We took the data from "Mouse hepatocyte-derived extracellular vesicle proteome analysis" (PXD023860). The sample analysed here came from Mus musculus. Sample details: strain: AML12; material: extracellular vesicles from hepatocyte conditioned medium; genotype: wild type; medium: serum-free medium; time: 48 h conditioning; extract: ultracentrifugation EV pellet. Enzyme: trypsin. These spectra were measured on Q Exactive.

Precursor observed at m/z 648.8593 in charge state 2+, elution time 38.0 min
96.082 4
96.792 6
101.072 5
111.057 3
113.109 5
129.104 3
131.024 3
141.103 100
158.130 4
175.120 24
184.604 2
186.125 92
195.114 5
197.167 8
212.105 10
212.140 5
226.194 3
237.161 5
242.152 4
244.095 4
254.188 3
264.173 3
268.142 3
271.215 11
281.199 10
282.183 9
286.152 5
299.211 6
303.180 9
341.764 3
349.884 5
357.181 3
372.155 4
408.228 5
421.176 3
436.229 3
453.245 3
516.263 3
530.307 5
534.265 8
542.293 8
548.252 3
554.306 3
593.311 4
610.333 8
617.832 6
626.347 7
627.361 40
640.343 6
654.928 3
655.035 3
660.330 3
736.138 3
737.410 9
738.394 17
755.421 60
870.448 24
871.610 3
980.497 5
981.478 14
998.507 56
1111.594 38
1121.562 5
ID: (+57.02)-KLQDQPNIQR
Posterior probability: 75%
Alternatives: K(+57.02)LQDQPNIQR - 15%
Protein: Pregnancy zone protein (Pzp, Q61838); Species: Mus musculus; Neutral mass: 1295.704 Da
Interpreted peaks (best match):
mz,ion
186.125,b1
755.421,y6
998.507,y8
627.361,y5
1111.594,y9
175.120,y1
870.448,y7
738.394,y6-NH3
981.478,y8-NH3
271.215,a2
281.199,b2-H2O
212.105,int(PN)
282.183,b2-NH3
303.180,y2
542.293,b4
610.333,y5-NH3
640.343,precursor-NH3++
299.211,b2
101.072,immonium Q
286.152,y2-NH3
980.497,y8-H2O
530.307,y4
244.095,int(QD)
372.155,int(QDQ)
158.130,a1
242.152,int(LQ)
357.181,int(LQD)
453.245,int(QPNI)